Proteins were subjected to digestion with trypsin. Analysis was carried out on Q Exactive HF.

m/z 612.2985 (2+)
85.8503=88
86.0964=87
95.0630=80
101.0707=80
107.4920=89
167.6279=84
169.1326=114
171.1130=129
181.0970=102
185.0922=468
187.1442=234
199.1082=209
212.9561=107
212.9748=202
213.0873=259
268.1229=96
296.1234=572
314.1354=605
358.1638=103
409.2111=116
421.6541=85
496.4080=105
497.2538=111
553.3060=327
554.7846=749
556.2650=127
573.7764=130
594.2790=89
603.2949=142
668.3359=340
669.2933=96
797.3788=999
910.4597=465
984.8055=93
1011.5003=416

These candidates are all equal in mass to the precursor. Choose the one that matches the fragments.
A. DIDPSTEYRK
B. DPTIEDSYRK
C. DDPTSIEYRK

Option B: DPTIEDSYRK.

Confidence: confident
Assignments: imm(L/I) at 86.0964, int. PT-28 at 171.1130, int. PT-18 at 181.0970, a2 at 185.0922, int. PT at 199.1082, b2 at 213.0873, b3-18 at 296.1234, b3 at 314.1354, b4-18 at 409.2111, y8-18^2 at 497.2538, y4 at 553.3060, y9^2 at 554.7846, b5 at 556.2650, p-18^2 at 603.2949, y5 at 668.3359, y6 at 797.3788, y7 at 910.4597, y8 at 1011.5003